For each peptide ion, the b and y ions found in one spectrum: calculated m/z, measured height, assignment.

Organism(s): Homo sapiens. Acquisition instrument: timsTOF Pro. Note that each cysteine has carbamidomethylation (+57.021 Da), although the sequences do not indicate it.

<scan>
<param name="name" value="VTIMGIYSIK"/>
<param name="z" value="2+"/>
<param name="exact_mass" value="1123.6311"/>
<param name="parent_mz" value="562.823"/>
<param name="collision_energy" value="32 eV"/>
<peak_mz>347.229 510.292 623.376 680.398 778.417 811.438 924.522 1025.570</peak_mz>
<abundance>539 530 265 274 139 572 999 297</abundance>
<ion>"y3" "y4" "y5" "y6" "b7" "y7" "y8" "y9"</ion>
</scan>

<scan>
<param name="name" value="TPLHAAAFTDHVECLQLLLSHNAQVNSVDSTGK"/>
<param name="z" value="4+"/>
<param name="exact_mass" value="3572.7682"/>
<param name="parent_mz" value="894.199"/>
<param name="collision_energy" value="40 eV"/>
<peak_mz>392.214 405.219 449.251 507.241 520.288 581.786 610.299 631.320 678.829 693.341 722.345 778.887 807.384 832.398 896.428 906.453 956.000 1009.512 1034.511 1092.557 1105.548 1109.570 1206.613 1219.591 1261.632 1443.682 1556.766</peak_mz>
<abundance>312 513 254 338 513 751 354 999 465 360 581 666 349 333 624 386 132 560 375 565 243 396 407 481 328 307 48</abundance>
<ion>"y4" "b8++" "b4" "y5" "b5" "b11++" "y12++" "b12++" "y13++" "y7" "y14++" "y15++" "y8" "b15++" "b16++" "y9" "y18++" "b18++" "y10" "y20++" "y11" "b20++" "y22++" "y12" "b12" "y14" "y15"</ion>
</scan>

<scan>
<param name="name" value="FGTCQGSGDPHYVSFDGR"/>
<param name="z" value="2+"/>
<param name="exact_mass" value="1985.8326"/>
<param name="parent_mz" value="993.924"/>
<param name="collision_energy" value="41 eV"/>
<peak_mz>581.268 594.234 651.256 910.336 1077.511 1144.448</peak_mz>
<abundance>804 907 804 976 999 850</abundance>
<ion>"y5" "b5" "b6" "b9" "y9" "b11"</ion>
</scan>

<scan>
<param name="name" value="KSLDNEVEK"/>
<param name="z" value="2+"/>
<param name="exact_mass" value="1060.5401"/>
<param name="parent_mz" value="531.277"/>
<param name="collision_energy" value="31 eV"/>
<peak_mz>276.155 444.245 504.266 687.331 733.336 786.399 846.420 915.442 933.452</peak_mz>
<abundance>245 197 596 324 570 210 999 298 565</abundance>
<ion>"y2" "b4" "y4" "b6" "y6" "b7" "y7" "b8" "y8"</ion>
</scan>